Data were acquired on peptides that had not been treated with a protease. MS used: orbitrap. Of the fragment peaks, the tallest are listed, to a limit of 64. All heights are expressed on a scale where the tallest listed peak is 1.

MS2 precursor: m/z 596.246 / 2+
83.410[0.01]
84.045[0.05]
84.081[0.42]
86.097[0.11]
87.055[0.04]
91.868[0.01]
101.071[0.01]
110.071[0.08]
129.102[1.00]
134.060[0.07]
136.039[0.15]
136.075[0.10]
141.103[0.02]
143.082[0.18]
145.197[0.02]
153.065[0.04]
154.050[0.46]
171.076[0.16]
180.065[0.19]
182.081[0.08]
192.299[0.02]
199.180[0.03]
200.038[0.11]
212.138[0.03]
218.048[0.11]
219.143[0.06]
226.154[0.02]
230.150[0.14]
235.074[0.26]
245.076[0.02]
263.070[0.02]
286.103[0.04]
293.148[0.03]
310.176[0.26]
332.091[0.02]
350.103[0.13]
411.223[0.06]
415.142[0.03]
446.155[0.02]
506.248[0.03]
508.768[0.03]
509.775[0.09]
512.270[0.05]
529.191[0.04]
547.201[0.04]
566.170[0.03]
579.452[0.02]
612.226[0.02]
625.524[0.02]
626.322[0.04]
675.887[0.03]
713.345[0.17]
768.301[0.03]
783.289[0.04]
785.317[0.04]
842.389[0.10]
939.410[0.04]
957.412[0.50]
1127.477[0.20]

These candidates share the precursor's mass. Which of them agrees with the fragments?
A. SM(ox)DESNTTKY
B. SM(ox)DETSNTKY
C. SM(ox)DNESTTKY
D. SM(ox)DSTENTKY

A, which is SM(ox)DESNTTKY.

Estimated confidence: near certain, 99%
Peaks accounted for: y1 = 182.08, y2 = 310.18, y3 = 411.22, y4 = 512.27, y6 = 713.35, y7 = 842.39, y8 = 957.41, b2 = 235.07, b3 = 350.10, b5 = 566.17, y2-NH3 = 293.15, y8-H2O = 939.41, b2-CH4SO = 171.08, b3-CH4SO = 286.10, b3-H2O = 332.09, b4-CH4SO = 415.14, imm. E-H2O = 84.05, imm. K-NH3 = 84.08, imm. N = 87.06, imm. Y = 136.08